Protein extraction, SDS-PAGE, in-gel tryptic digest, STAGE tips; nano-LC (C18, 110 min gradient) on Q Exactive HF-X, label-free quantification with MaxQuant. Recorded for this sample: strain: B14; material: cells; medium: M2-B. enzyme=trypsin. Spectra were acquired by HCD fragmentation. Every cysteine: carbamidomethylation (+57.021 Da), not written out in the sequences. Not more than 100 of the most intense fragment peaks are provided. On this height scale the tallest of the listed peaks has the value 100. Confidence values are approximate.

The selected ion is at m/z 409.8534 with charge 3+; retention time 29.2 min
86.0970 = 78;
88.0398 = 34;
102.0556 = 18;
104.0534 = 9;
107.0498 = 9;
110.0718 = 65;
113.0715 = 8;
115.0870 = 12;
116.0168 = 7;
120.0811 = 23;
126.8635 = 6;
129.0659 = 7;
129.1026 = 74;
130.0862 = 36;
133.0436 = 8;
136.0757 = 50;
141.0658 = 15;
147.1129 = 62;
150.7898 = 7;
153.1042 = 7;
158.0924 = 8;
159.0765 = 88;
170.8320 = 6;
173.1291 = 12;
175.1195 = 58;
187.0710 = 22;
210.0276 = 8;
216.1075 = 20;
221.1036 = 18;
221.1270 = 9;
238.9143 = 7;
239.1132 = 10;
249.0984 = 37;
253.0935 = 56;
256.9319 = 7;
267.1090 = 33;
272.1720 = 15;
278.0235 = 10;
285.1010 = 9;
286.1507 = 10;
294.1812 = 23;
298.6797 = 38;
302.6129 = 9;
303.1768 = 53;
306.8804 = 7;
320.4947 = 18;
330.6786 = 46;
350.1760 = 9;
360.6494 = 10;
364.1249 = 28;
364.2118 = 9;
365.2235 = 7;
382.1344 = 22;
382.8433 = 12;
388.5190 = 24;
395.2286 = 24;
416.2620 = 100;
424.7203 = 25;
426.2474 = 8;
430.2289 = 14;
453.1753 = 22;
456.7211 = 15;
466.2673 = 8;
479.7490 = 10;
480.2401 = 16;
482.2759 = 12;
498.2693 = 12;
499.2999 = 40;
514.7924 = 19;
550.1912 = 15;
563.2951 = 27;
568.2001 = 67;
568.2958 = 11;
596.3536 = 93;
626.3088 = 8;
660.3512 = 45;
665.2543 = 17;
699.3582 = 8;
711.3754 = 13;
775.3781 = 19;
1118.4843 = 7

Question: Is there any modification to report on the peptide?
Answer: Yes, the following: oxidation on M7.

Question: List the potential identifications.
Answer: DAEHDPM[Oxidation]LQR (99%)

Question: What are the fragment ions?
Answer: 416.2620 -> y3, 596.3536 -> y5-64, 159.0765 -> a2, 86.0970 -> immonium L/I, 568.2001 -> b5, 110.0718 -> immonium H, 175.1195 -> y1, 253.0935 -> int(HD), 303.1768 -> y2, 330.6786 -> y5^2, 660.3512 -> y5, 499.2999 -> y4-64, 298.6797 -> y5-64^2, 249.0984 -> int(EH-18), 88.0398 -> a1, 267.1090 -> int(EH), 364.1249 -> int(EHD-18), 563.2951 -> y4, 424.7203 -> y7-64^2, 388.5190 -> prec-64^3, 382.1344 -> int(EHD), 453.1753 -> b4, 187.0710 -> b2, 775.3781 -> y6, 102.0556 -> immonium E, 665.2543 -> b6, 550.1912 -> b5-18, 456.7211 -> y7^2, 711.3754 -> y6-64, 239.1132 -> int(EH-28), 286.1507 -> y2-17, 104.0534 -> immonium M, 158.0924 -> y1-17

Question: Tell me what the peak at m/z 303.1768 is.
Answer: The signal at m/z 303.1768 corresponds to y2, namely the last 2 residues (QR), charge 1+.

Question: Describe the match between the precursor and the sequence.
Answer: Calculation gives m/z 409.8523, hence an error of +2.8 ppm.

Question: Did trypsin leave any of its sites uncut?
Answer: Zero missed sites.

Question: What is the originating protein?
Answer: Phosphoribosylformylglycinamidine synthase (purL, D8DXZ9), residues 88 to 97.